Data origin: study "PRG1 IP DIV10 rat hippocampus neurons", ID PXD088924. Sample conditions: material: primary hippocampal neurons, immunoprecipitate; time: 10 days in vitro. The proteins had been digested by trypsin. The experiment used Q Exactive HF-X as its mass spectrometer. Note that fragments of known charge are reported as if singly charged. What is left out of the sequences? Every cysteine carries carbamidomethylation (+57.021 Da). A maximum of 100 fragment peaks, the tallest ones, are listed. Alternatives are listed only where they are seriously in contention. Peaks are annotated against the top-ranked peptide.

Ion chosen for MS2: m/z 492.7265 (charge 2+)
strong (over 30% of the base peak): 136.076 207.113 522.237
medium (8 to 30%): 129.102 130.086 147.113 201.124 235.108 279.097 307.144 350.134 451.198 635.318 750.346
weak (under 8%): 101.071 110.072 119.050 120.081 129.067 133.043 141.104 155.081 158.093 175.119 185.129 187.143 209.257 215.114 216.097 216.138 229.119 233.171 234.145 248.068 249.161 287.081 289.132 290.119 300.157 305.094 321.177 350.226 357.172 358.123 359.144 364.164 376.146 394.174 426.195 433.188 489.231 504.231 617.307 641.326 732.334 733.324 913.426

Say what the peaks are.
136.076 is immonium Y, 207.113 is a2, 522.237 is y5, 750.346 is y7, 350.134 is b3, 307.144 is y2, 451.198 is y4, 235.108 is b2, 635.318 is y6, 147.113 is y1, 129.102 is y1-18, 279.097 is YD internal, 201.124 is DL-28 internal, 130.086 is y1-17, 394.174 is y3, 133.043 is immonium C(cam), 229.119 is DL internal, 433.188 is y4-18, 287.081 is GSC-18 internal, 289.132 is y2-18, 732.334 is y7-18, 300.157 is DLA internal, 290.119 is y2-17, 129.067 is AG internal, 733.324 is y7-17, 248.068 is SC internal, 101.071 is AG-28 internal, 185.129 is LA internal, 305.094 is GSC internal, 617.307 is y6-18, 216.097 is AGS internal

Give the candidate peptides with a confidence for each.
AYDLAGSCK (firm)

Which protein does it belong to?
DNA topoisomerase 2 (Top2b, A0A8I5Y7L4), residues 252 to 260; it is shared, with other genes numbering 1.

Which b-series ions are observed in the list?
b2 and b3.

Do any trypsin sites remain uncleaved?
Zero missed sites.